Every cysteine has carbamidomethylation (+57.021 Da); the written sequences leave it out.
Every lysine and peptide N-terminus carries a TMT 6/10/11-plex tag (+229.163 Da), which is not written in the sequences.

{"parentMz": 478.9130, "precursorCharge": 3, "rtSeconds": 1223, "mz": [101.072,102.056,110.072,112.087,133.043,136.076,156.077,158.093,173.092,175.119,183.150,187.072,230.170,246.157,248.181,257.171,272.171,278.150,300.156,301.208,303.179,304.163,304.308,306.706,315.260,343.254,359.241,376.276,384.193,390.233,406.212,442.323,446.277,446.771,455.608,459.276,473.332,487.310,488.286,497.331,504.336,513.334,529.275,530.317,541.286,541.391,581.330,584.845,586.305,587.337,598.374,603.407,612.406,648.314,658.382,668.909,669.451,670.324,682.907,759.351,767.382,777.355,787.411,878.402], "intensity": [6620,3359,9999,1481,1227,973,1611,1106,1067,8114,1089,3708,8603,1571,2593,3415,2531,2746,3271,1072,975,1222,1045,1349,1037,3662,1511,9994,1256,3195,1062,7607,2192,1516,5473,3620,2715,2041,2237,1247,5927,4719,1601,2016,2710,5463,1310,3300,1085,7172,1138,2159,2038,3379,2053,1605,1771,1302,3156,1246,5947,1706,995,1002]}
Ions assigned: 175.119 is y1; 246.157 is y2; 359.241 is y3; 488.286 is y4; 648.314 is y5; 777.355 is y6; 301.208 is b1; 459.276 is b3; 530.317 is b4; 587.337 is b5; 658.382 is b6; 787.411 is b7; 158.093 is y1-17; 759.351 is y6-18; 102.056 is immonium E; 112.087 is immonium R-17; 133.043 is immonium C(cam); 230.170 is cleaved tag
What it could be:
1. ASAAGAECELAR 99%
Molecular formula: C55[13C]4H100N17[15N]O21S; Monoisotopic mass: 1433.7136 Da; Explained intensity: 28%; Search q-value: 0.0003; Stretches of unproven order: S2-A3
Likely also present: IVVQPETQHR (3+, m/z 479.28): 442.323 is b2; 541.286 is y4; 541.391 is b3; 669.451 is b4; 670.324 is y5; 767.382 is y6

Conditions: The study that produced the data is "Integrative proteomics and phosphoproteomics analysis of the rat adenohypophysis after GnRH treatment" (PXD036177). The origin of the sample is Rattus norvegicus. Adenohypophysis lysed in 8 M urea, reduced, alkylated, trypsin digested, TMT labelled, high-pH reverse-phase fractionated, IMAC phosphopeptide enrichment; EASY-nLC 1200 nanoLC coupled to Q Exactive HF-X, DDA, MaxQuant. Recorded for this sample: material: adenohypophysis; multiplexed conditions: negative control and GnRH (gonadorelin) treated. The protease used was trypsin. Dissociation method: HCD.